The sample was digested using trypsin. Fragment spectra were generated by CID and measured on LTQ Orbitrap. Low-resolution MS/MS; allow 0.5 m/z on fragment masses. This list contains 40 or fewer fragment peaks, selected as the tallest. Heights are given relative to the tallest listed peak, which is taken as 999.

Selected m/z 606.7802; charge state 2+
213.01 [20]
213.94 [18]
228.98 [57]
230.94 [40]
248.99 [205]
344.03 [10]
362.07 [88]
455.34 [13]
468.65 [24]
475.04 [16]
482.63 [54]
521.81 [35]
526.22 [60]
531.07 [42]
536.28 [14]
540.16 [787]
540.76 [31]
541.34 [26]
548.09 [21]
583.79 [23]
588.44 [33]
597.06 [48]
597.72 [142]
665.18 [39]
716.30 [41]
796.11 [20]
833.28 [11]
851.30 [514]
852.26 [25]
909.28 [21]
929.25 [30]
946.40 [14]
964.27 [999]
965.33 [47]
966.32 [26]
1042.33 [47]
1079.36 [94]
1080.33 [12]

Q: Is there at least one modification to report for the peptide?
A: No.

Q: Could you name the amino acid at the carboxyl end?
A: The residue is aspartate (D).

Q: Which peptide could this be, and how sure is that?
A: GLLDHEWLDD
Reliability: high
Lower-ranked matches: -

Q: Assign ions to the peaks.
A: y2-H2O 230.94 | y2 248.99 | y3-H2O 344.03 | y3 362.07 | b8(2+) 482.63 | y8(2+) 521.81 | b5 536.28 | b9(2+) 540.16 | y4 548.09 | parent-H2O(2+) 597.72 | b6 665.18 | b7-H2O 833.28 | b7 851.30 | b7+i 852.26 | y7 929.25 | b8-H2O 946.40 | b8 964.27 | b8+i 965.33 | y8 1042.33 | b9 1079.36 | b9+i 1080.33

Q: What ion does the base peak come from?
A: m/z 964.27, ion b8, the first 8 residues (GLLDHEWL), charge 1+.